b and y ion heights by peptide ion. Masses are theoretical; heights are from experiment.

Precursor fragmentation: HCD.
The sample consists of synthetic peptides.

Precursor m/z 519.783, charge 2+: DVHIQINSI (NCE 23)
'110.071','1.0' "imm. H" | '132.102','45.0' "y1+" | '219.134','84.0' "y2+" | '297.156','4.0' "b5++" | '333.177','16.0' "y3+" | '352.162','17.0' "b3+" | '353.698','2.0' "b6++" | '410.719','17.0' "b7++" | '454.235','56.0' "b8++" | '465.246','19.0' "b4+" |
'593.304','67.0' "b5+" | '706.388','87.0' "b6+" | '820.431','100.0' "b7+" | '907.463','71.0' "b8+"

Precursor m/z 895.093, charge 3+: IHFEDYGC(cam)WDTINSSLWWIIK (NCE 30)
'147.113','35.0' "y1+" | '187.144','17.0' "y3++" | '251.150','46.0' "b2+" | '260.197','37.0' "y2+" | '373.281','29.0' "y3+" | '398.219','20.0' "b3+" | '527.261','8.0' "b4+" | '559.360','49.0' "y4+" | '642.288','35.0' "b5+" | '712.782','34.0' "b11++" |
'745.440','46.0' "y5+" | '805.352','33.0' "b6+" | '831.438','5.0' "y13++" | '858.524','15.0' "y6+" | '862.373','28.0' "b7+" | '945.556','38.0' "y7+" | '1022.404','80.0' "b8+" | '1032.588','39.0' "y8+" | '1146.631','100.0' "y9+" | '1208.483','16.0' "b9+" |
'1259.715','20.0' "y10+" | '1323.510','19.0' "b10+" | '1360.762','5.0' "y11+" | '1424.558','20.0' "b11+" | '1475.789','7.0' "y12+"

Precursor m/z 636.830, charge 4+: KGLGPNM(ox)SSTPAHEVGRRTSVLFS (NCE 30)
'106.050','4.0' "y1+" | '253.118','2.0' "y2+" | '284.166','3.0' "b6++" | '299.208','4.0' "b3+" | '356.229','4.0' "b4+" | '357.684','14.0' "b7++" | '401.200','2.0' "b8++" | '453.282','2.0' "b5+" | '463.253','2.0' "y12+++" | '519.283','12.0' "y14+++" |
'552.965','2.0' "y15+++" | '561.325','2.0' "y10++" | '567.325','20.0' "b6+" | '625.846','2.0' "y11++" | '631.323','3.0' "b18+++" | '694.376','8.0' "y12++" | '714.360','6.0' "b7+" | '729.894','6.0' "y13++" | '749.371','3.0' "y21+++" | '764.734','3.0' "b22+++" |
'778.421','100.0' "y14++" | '801.392','6.0' "b8+" | '813.757','2.0' "b23+++" | '828.944','22.0' "y15++" | '872.460','21.0' "y16++" | '888.424','3.0' "b9+" | '915.977','22.0' "y17++" | '989.472','4.0' "b10+"

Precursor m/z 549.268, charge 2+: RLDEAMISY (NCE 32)
'182.081','55.0' "y1+" | '269.113','57.0' "y2+" | '382.197','1.0' "y3+" | '385.219','7.0' "b3+" | '458.731','3.0' "b8++" | '514.262','7.0' "b4+" | '585.299','30.0' "b5+" | '716.340','100.0' "b6+" | '829.424','44.0' "b7+" | '916.456','18.0' "b8+"

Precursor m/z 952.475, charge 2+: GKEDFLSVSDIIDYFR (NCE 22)
'485.251','50.0' "y3+" | '690.346','100.0' "b6+" | '876.446','50.0' "b8+" | '1028.505','100.0' "y8+" | '1214.605','100.0' "y10+"

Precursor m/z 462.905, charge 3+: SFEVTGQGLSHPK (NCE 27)
'147.113','20.0' "y1+" | '235.108','70.0' "b2+" | '244.166','73.0' "y2+" | '291.174','6.0' "y5++" | '319.685','6.0' "y6++" | '364.150','30.0' "b3+" | '381.224','12.0' "y3+" | '383.714','11.0' "y7++" | '412.225','17.0' "y8++" | '462.749','68.0' "y9++" |
'468.257','37.0' "y4+" | '512.283','43.0' "y10++" | '564.266','8.0' "b5+" | '576.804','66.0' "y11++" | '638.362','100.0' "y6+" | '650.338','11.0' "y12++" | '766.421','12.0' "y7+" | '823.442','44.0' "y8+" | '924.490','46.0' "y9+"

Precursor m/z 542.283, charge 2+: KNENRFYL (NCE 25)
'476.735','80.0' "b7++" | '841.420','20.0' "y6+" | '955.463','100.0' "y7+"

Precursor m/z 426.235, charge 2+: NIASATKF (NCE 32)
'166.086','23.0' "y1+" | '228.134','34.0' "b2+" | '277.153','3.0' "y5++" | '294.181','38.0' "y2+" | '299.171','10.0' "b3+" | '312.671','2.0' "y6++" | '386.203','1.0' "b4+" | '395.229','18.0' "y3+" | '466.266','11.0' "y4+" | '553.298','30.0' "y5+" |
'624.335','100.0' "y6+" | '737.419','3.0' "y7+"

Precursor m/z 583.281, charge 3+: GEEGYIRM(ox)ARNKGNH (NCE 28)
'156.077','95.1' "y1+" | '187.071','26.8' "b2+" | '270.120','4.9' "y2+" | '327.141','4.9' "y3+" | '472.230','4.9' "y8++" | '550.281','14.6' "y9++" | '569.279','7.3' "y5+" | '590.282','4.9' "b10++" | '688.354','2.4' "y11++" | '711.351','7.3' "b12++" |
'716.865','12.2' "y12++" | '739.862','4.9' "b13++" | '781.386','19.5' "y13++" | '796.884','100.0' "b14++"

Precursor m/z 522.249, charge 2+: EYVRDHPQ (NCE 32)
'147.076','15.0' "y1+" | '244.129','100.0' "y2+" | '400.688','5.0' "b6++" | '449.214','7.0' "b7++" | '663.310','20.0' "b5+" | '800.369','84.0' "b6+"

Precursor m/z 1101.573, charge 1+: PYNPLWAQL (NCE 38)
'260.160','4.0' "y2+" | '261.123','56.0' "b2+" | '331.198','2.0' "y3+" | '375.166','100.0' "b3+" | '472.219','47.0' "b4+" | '585.303','8.0' "b5+" | '771.382','1.0' "b6+" | '842.420','3.0' "b7+"

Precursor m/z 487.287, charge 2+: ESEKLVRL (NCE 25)
'132.102','23.0' "y1+" | '217.082','10.0' "b2+" | '288.203','23.0' "y2+" | '314.729','25.0' "y5++" | '379.250','14.0' "y6++" | '387.271','50.0' "y3+" | '421.740','100.0' "b7++" | '422.766','69.0' "y7++" | '500.355','74.0' "y4+" | '587.304','10.0' "b5+" |
'628.450','51.0' "y5+" | '757.493','27.0' "y6+"

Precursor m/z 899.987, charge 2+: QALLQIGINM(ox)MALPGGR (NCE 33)
'175.119','10.0' "y1+" | '200.103','23.0' "b2+" | '232.140','2.0' "y2+" | '289.162','4.0' "y3+" | '313.187','56.0' "b3+" | '386.215','100.0' "y4+" | '426.271','18.0' "b4+" | '499.299','17.0' "y5+" | '554.330','11.0' "b5+" | '570.336','7.0' "y6+" |
'701.376','7.0' "y7+" | '848.412','4.0' "y8+" | '962.455','17.0' "y9+" | '1075.539','8.0' "y10+" | '1132.560','53.0' "y11+" | '1245.644','25.0' "y12+" | '1373.703','16.0' "y13+" | '1486.787','7.0' "y14+"